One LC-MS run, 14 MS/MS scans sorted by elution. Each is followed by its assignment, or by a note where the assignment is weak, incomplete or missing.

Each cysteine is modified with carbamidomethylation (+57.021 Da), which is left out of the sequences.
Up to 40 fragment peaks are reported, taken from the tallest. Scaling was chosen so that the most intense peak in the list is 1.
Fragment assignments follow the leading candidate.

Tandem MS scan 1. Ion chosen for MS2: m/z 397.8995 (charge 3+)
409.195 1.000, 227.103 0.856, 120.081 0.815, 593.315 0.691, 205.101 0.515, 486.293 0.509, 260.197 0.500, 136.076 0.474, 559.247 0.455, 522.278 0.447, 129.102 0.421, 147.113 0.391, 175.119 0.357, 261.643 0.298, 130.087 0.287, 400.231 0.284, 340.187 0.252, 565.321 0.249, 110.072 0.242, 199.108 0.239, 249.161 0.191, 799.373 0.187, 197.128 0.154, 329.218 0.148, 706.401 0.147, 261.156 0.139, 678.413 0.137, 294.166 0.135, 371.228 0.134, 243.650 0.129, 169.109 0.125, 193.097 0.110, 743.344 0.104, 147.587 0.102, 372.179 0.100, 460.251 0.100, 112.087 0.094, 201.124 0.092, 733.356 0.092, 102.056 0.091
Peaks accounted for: [(147.113, "y1"), (260.197, "y2"), (486.293, "y4"), (243.650, "y4^2"), (294.166, "b2"), (147.587, "b2^2"), (409.195, "b3"), (205.101, "b3^2"), (522.278, "b4"), (261.643, "b4^2"), (593.315, "b5"), (706.401, "b6"), (129.102, "y1-H2O"), (130.087, "y1-NH3"), (371.228, "y3-H2O"), (565.321, "a5"), (199.108, "internal PE-CO"), (227.103, "internal PE"), (340.187, "internal LPE"), (102.056, "imm(E)"), (110.072, "imm(H)"), (112.087, "imm(R-NH3)")]
Candidates:
- RHDLALPEIK	confident
Formula: C53H90N16O15
Order taken from the database: R1-H2, P7-E8

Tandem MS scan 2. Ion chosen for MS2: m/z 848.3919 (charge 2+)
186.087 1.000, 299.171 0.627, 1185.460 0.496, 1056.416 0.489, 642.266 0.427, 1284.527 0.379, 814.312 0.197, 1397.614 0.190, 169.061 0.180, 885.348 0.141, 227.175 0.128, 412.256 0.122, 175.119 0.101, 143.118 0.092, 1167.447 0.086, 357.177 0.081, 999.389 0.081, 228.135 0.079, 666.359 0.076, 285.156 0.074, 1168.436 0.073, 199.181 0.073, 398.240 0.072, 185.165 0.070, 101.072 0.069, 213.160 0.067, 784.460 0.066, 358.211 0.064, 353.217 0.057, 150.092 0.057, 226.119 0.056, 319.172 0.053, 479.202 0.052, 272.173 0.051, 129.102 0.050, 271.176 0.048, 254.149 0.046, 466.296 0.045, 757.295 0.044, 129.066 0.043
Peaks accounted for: [(175.119, "y1"), (319.172, "y3"), (479.202, "y4"), (642.266, "y5"), (757.295, "y6"), (814.312, "y7"), (885.348, "y8"), (999.389, "y9"), (1056.416, "y10"), (1185.460, "y11"), (1284.527, "y12"), (1397.614, "y13"), (186.087, "b2"), (299.171, "b3"), (412.256, "b4"), (1167.447, "y11-H2O"), (1168.436, "y11-NH3"), (169.061, "b2-NH3"), (271.176, "a3"), (129.066, "internal AG"), (185.165, "internal LV-CO"), (199.181, "internal IL-CO"), (213.160, "internal LV"), (227.175, "internal IL"), (101.072, "imm(Q)")]
Candidates:
- GQILVEGNAGDYCGSR	confident
Formula: C69H110N22O26S
Order taken from the database: G1-Q2, G14-S15

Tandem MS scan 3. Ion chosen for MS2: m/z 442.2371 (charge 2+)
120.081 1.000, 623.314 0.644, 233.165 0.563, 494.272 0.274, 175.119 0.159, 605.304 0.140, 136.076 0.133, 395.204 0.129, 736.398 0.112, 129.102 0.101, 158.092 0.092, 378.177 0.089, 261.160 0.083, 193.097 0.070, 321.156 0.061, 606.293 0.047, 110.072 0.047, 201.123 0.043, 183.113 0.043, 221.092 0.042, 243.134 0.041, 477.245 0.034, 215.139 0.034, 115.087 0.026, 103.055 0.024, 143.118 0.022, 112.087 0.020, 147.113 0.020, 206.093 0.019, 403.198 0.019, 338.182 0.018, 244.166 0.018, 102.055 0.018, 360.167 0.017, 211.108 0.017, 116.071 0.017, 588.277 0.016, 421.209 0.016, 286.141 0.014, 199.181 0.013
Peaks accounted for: [(175.119, "y1"), (338.182, "y2"), (395.204, "y3"), (494.272, "y4"), (623.314, "y5"), (736.398, "y6"), (261.160, "b2"), (158.092, "y1-NH3"), (321.156, "y2-NH3"), (378.177, "y3-NH3"), (477.245, "y4-NH3"), (605.304, "y5-H2O"), (606.293, "y5-NH3"), (233.165, "a2"), (193.097, "internal GY-CO"), (215.139, "internal IE-CO"), (221.092, "internal GY"), (243.134, "internal IE"), (286.141, "internal EVG"), (102.055, "imm(E)"), (112.087, "imm(R-NH3)"), (120.081, "imm(F)"), (136.076, "imm(Y)")]
Candidates:
- FIEVGYR	confident
Formula: C42H62N10O11
Order taken from the database: none

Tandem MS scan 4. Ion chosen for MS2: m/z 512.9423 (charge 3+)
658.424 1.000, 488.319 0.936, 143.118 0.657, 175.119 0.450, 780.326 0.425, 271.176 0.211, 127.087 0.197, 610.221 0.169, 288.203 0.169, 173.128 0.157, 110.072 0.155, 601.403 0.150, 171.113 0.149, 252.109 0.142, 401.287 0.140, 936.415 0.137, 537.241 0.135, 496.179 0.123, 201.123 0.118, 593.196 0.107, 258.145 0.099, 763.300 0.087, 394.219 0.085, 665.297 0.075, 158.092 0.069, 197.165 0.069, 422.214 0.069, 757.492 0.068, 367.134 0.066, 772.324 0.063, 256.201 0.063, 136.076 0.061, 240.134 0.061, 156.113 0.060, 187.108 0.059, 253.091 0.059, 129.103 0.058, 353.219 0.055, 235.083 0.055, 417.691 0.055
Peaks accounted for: [(175.119, "y1"), (288.203, "y2"), (401.287, "y3"), (488.319, "y4"), (601.403, "y5"), (658.424, "y6"), (757.492, "y7"), (171.113, "b2"), (422.214, "b4"), (537.241, "b5"), (665.297, "b6"), (780.326, "b7"), (936.415, "b9"), (158.092, "y1-NH3"), (271.176, "y2-NH3"), (763.300, "b7-NH3"), (143.118, "a2"), (394.219, "a4"), (173.128, "internal IS-CO"), (201.123, "internal IS"), (240.134, "internal GIS-H2O"), (252.109, "internal NH"), (253.091, "internal HD"), (258.145, "internal GIS"), (367.134, "internal NHD"), (496.179, "internal HDQD"), (110.072, "imm(H)")]
Candidates:
- GINHDQDVGISILR	confident
Formula: C65H109N21O22
Protein match: Chaperonin GroEL (groEL, A0A177PH18)
Location: 431-444
Order taken from the database: G1-I2, N3-H4

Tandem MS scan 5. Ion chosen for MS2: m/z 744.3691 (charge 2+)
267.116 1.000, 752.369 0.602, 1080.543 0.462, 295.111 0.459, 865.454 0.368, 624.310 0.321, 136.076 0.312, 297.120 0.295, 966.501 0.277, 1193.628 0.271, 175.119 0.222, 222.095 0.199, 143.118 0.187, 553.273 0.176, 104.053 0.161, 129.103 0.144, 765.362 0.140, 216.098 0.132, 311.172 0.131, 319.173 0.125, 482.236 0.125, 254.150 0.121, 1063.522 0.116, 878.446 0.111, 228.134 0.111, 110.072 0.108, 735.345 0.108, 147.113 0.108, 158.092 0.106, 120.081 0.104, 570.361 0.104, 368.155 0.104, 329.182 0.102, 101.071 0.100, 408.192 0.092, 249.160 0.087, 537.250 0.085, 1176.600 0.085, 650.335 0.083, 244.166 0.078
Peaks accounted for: [(175.119, "y1"), (319.173, "y3"), (482.236, "y4"), (553.273, "y5"), (624.310, "y6"), (752.369, "y7"), (865.454, "y8"), (966.501, "y9"), (1080.543, "y10"), (1193.628, "y11"), (295.111, "b2"), (408.192, "b3"), (158.092, "y1-NH3"), (735.345, "y7-NH3"), (1063.522, "y10-NH3"), (1176.600, "y11-NH3"), (267.116, "a2"), (216.098, "internal NT"), (228.134, "internal LN"), (311.172, "internal LNT-H2O"), (329.182, "internal LNT"), (101.071, "imm(Q)"), (104.053, "imm(M)"), (136.076, "imm(Y)")]
Candidates:
- MYLNTIQAAYGSR	confident
Formula: C65H102N18O20S
Protein match: Large ribosomal subunit protein uL15 (rplO, A0AA91DAC4)
Location: 1-13
Order taken from the database: M1-Y2, G11-S12

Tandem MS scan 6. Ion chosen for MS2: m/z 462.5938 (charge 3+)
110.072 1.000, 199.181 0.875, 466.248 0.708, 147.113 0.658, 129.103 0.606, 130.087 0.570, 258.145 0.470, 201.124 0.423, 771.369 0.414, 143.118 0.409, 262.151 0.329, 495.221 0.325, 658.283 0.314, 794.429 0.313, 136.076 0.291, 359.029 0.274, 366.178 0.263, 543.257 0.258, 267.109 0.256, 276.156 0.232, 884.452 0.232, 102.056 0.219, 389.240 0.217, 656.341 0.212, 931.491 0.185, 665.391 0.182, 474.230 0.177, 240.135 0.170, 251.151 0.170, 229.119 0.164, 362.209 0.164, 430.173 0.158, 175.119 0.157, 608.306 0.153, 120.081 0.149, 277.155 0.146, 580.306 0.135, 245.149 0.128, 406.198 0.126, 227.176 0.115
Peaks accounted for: [(147.113, "y1"), (276.156, "y2"), (389.240, "y3"), (665.391, "y5"), (794.429, "y6"), (931.491, "y7"), (466.248, "y7^2"), (580.306, "y9^2"), (227.176, "b2"), (884.452, "b7"), (129.103, "y1-H2O"), (130.087, "y1-NH3"), (258.145, "y2-H2O"), (199.181, "a2"), (201.124, "internal ID-CO"), (229.119, "internal ID"), (251.151, "internal IH"), (267.109, "internal HE"), (277.155, "internal YL"), (366.178, "internal DIH"), (406.198, "internal EYL"), (430.173, "internal HEY"), (495.221, "internal DIHE"), (543.257, "internal IHEY"), (102.056, "imm(E)"), (110.072, "imm(H)"), (136.076, "imm(Y)")]
Candidates:
- LIDIHEYLLEK	likely
- LLDIHEYLLEK	unlikely
Mass alone cannot separate the I and L versions.

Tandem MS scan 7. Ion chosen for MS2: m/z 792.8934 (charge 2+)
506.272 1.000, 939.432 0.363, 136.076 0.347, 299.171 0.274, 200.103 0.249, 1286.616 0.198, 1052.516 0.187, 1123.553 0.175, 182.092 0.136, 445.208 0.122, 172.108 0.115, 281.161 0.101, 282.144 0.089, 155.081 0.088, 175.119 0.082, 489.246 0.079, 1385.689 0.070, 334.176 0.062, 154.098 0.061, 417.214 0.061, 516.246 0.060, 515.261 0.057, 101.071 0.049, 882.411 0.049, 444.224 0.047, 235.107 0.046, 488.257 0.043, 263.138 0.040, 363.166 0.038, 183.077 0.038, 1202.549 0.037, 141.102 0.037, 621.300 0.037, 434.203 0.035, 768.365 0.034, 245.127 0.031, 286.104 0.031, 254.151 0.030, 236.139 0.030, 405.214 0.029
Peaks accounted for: [(175.119, "y1"), (506.272, "y4"), (621.300, "y5"), (768.365, "y6"), (882.411, "y7"), (939.432, "y8"), (1052.516, "y9"), (1123.553, "y10"), (1286.616, "y11"), (1385.689, "y12"), (200.103, "b2"), (299.171, "b3"), (245.127, "y2-NH3"), (488.257, "y4-H2O"), (489.246, "y4-NH3"), (182.092, "b2-H2O"), (183.077, "b2-NH3"), (281.161, "b3-H2O"), (282.144, "b3-NH3"), (444.224, "b4-H2O"), (445.208, "b4-NH3"), (515.261, "b5-H2O"), (516.246, "b5-NH3"), (101.071, "a1"), (172.108, "a2"), (235.107, "internal YA"), (263.138, "internal VY"), (334.176, "internal AVY"), (405.214, "internal AVYA"), (136.076, "imm(Y)")]
Candidates:
- QAVYAIGNFDPFSR	confident
Formula: C73H105N19O21
Order taken from the database: Q1-A2, P11-S13

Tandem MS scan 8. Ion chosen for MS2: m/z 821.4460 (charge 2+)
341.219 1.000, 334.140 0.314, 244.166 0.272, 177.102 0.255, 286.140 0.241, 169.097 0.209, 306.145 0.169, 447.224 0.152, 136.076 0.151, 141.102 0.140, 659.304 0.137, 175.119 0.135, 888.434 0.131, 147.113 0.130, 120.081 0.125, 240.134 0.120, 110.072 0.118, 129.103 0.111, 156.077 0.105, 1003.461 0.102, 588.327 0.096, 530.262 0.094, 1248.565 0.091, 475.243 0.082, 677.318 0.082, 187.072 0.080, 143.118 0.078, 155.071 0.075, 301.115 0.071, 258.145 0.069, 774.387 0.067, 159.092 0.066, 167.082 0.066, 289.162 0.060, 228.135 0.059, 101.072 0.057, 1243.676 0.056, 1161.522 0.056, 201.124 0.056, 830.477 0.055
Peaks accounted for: [(147.113, "y1"), (244.166, "y2"), (341.219, "y3"), (830.477, "y7"), (1243.676, "y11"), (187.072, "b2"), (286.140, "b3"), (129.103, "y1-H2O"), (258.145, "a3"), (301.115, "internal NDA"), (101.072, "imm(Q)"), (120.081, "imm(F)")]
Candidates:
- ADVLNDAITQFIPPK	confident
Formula: C75H120N18O23
Protein match: Protein translocase subunit SecA (secA, A0A177NKW1)
Location: 684-698
Order taken from the database: A1-D2, N5-I8, T9-I12

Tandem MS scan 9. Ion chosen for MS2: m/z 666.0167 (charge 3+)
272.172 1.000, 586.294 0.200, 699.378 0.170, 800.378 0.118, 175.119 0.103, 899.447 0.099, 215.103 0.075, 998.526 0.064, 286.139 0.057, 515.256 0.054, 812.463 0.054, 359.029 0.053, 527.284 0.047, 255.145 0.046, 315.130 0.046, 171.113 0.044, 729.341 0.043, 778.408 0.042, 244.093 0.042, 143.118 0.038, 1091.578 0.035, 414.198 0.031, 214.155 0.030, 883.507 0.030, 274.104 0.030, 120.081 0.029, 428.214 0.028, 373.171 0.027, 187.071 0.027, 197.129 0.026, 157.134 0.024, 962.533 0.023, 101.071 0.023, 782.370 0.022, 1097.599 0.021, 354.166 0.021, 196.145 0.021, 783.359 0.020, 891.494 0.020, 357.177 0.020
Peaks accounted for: [(175.119, "y1"), (272.172, "y2"), (515.256, "y4"), (586.294, "y5"), (699.378, "y6"), (812.463, "y7"), (883.507, "y8"), (1097.599, "y10"), (171.113, "b2"), (286.139, "b3"), (414.198, "b4"), (527.284, "b5"), (729.341, "b7"), (800.378, "b8"), (899.447, "b9"), (255.145, "y2-NH3"), (782.370, "b8-H2O"), (783.359, "b8-NH3"), (143.118, "a2"), (998.526, "precursor^2"), (187.071, "internal AD"), (215.103, "internal VD"), (244.093, "internal DQ"), (274.104, "internal SDA"), (315.130, "internal ADQ"), (357.177, "internal DQI"), (373.171, "internal SDAV"), (428.214, "internal ADQI"), (101.071, "imm(Q)")]
Candidates:
- VADQISDAVVDALLAQDPR	confident
Formula: C85H142N24O31
Order taken from the database: V1-A2, S6-D7, V10-D11, Q16-D17
Likely co-fragmented peptide: QLEALFDDLLR, 2+, precursor 666.86. Ions: y6 778.408, y7 891.494, y8 962.533, y9 1091.578

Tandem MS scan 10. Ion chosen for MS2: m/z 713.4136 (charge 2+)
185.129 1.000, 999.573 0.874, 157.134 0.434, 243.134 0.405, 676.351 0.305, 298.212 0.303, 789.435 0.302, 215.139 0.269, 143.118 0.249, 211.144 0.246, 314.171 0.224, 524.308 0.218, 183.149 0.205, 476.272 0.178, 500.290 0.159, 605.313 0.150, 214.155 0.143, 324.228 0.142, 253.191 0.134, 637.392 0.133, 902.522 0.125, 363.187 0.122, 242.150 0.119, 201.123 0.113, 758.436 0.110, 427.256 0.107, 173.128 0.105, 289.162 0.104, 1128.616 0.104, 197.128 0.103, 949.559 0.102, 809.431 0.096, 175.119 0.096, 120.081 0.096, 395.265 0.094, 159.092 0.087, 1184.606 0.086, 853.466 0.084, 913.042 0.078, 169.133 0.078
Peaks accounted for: [(363.187, "y3"), (476.272, "y4"), (605.313, "y5"), (676.351, "y6"), (789.435, "y7"), (902.522, "y8"), (999.573, "y9"), (500.290, "y9^2"), (1128.616, "y10"), (185.129, "b2"), (298.212, "b3"), (427.256, "b4"), (524.308, "b5"), (637.392, "b6"), (157.134, "a2"), (183.149, "internal PL-CO"), (197.128, "internal LT-H2O"), (211.144, "internal PL"), (215.139, "internal LT"), (243.134, "internal LE"), (314.171, "internal ALE"), (324.228, "internal PLL"), (395.265, "internal PLLA")]
Candidates:
- LALEPLLAELTDK	confident
Formula: C65H112N14O21
Order taken from the database: L1-A2, T11-K13

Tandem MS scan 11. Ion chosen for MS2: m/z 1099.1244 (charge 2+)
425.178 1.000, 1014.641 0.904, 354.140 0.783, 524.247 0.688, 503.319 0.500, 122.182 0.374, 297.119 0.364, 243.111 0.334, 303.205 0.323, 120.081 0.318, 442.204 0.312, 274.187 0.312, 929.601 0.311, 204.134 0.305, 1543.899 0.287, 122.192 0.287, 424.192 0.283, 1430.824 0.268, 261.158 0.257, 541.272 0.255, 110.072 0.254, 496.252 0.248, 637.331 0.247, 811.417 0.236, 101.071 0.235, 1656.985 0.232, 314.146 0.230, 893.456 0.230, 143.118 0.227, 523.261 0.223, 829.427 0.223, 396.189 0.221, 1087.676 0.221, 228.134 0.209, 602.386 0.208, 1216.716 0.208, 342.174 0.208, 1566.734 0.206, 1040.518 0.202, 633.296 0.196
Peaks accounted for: [(204.134, "y2"), (303.205, "y3"), (503.319, "y5"), (602.386, "y6"), (929.601, "y9"), (1087.676, "y11"), (1216.716, "y12"), (1430.824, "y14"), (1543.899, "y15"), (1656.985, "y16"), (314.146, "b3"), (442.204, "b5"), (541.272, "b6"), (297.119, "b3-NH3"), (354.140, "b4-NH3"), (424.192, "b5-H2O"), (425.178, "b5-NH3"), (523.261, "b6-H2O"), (524.247, "b6-NH3"), (637.331, "b7-NH3"), (101.071, "a1"), (228.134, "internal GAV"), (243.111, "internal ANG")]
Candidates:
- QANGAVIIDVEGTTLLVTVVGK	confident
Formula: C97H169N25O32
Protein match: Polyribonucleotide nucleotidyltransferase (pnp, A0A291IL37)
Location: 25-46
Order taken from the database: Q1-N3, G4-A5, D9-V10, G12-T13, T14-L16, T18-V19, G21-K22

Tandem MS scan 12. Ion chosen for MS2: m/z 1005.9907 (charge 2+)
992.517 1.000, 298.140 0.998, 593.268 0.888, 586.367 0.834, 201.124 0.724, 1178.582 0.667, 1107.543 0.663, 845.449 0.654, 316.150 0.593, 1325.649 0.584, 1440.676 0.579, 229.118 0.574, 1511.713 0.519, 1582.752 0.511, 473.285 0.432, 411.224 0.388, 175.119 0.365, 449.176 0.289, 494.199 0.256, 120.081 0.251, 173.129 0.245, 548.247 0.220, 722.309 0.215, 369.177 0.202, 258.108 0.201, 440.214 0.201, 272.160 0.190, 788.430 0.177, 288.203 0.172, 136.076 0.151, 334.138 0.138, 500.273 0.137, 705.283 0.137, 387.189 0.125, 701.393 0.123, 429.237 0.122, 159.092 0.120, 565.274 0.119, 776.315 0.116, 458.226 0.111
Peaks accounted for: [(175.119, "y1"), (288.203, "y2"), (473.285, "y4"), (586.367, "y5"), (701.393, "y6"), (788.430, "y7"), (845.449, "y8"), (992.517, "y9"), (1107.543, "y10"), (1178.582, "y11"), (1325.649, "y12"), (1440.676, "y13"), (1511.713, "y14"), (1582.752, "y15"), (229.118, "b2"), (316.150, "b3"), (429.237, "b4"), (500.273, "b5"), (298.140, "b3-H2O"), (411.224, "b4-H2O"), (201.124, "a2"), (258.108, "internal AAD"), (272.160, "internal SIA"), (334.138, "internal ADF"), (120.081, "imm(F)")]
Candidates:
- DLSIAADFADFGSDIGQLR	confident
Formula: C88H135N23O31
Order taken from the database: D1-L2, G16-Q17

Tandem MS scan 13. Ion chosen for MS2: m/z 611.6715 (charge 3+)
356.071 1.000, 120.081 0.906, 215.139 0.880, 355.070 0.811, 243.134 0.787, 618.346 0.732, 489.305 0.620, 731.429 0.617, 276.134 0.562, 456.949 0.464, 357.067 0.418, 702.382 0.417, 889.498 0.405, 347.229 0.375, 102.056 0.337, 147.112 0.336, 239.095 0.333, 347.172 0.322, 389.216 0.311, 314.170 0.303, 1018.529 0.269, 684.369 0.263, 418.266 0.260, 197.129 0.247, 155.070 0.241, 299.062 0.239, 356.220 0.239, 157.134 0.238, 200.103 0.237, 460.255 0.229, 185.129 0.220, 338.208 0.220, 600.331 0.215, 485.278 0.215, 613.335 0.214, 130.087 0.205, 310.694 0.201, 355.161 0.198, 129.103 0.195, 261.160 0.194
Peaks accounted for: [(147.112, "y1"), (347.229, "y3"), (418.266, "y4"), (489.305, "y5"), (618.346, "y6"), (731.429, "y7"), (889.498, "y9"), (243.134, "b2"), (356.220, "b3"), (702.382, "b6"), (129.103, "y1-H2O"), (130.087, "y1-NH3"), (600.331, "y6-H2O"), (338.208, "b3-H2O"), (485.278, "b4-H2O"), (613.335, "b5-H2O"), (684.369, "b6-H2O"), (102.056, "a1"), (215.139, "a2"), (157.134, "internal AI-CO"), (185.129, "internal AI"), (200.103, "internal QA"), (261.160, "internal IF"), (276.134, "internal FQ"), (314.170, "internal AIE"), (347.172, "internal FQA"), (389.216, "internal IFQ"), (460.255, "internal IFQA"), (120.081, "imm(F)")]
Candidates:
- EIIFQAIESALEAATVK	possible
- ELIFQAIESALEAATVK	possible
Mass alone cannot separate the I and L versions.

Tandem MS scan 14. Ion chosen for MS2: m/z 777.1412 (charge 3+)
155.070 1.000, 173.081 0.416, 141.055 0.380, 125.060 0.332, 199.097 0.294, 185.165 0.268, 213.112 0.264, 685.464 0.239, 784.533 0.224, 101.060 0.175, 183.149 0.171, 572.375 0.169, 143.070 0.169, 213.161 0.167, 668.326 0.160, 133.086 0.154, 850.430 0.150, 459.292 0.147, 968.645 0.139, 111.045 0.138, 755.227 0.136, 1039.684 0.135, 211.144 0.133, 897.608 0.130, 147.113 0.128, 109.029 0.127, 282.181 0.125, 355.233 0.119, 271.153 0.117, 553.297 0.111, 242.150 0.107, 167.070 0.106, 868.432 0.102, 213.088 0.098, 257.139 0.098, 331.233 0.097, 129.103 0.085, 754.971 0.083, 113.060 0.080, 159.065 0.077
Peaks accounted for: [(147.113, "y1"), (331.233, "y3"), (459.292, "y4"), (572.375, "y5"), (685.464, "y6"), (784.533, "y7"), (897.608, "y8"), (968.645, "y9"), (1039.684, "y10"), (213.161, "b2"), (129.103, "y1-H2O"), (185.165, "a2"), (282.181, "internal PLA"), (355.233, "internal LLQ"), (553.297, "internal PDLGGI")]
Candidates:
- VIPDLGGIDLSPLAALVLLQLAK	possible
- VLPDLGGIDLSPLAALVLLQLAK	possible
Mass alone cannot separate the I and L versions.

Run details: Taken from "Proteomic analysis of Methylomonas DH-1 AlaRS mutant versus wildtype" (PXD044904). The sample is from Methylomonas sp. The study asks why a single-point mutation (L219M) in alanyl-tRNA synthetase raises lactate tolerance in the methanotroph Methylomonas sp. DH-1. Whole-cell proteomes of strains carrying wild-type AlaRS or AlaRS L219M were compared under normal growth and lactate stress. Proteolytic enzyme: trypsin. Mass spectrometer: Q Exactive Plus. Fragmentation method: HCD.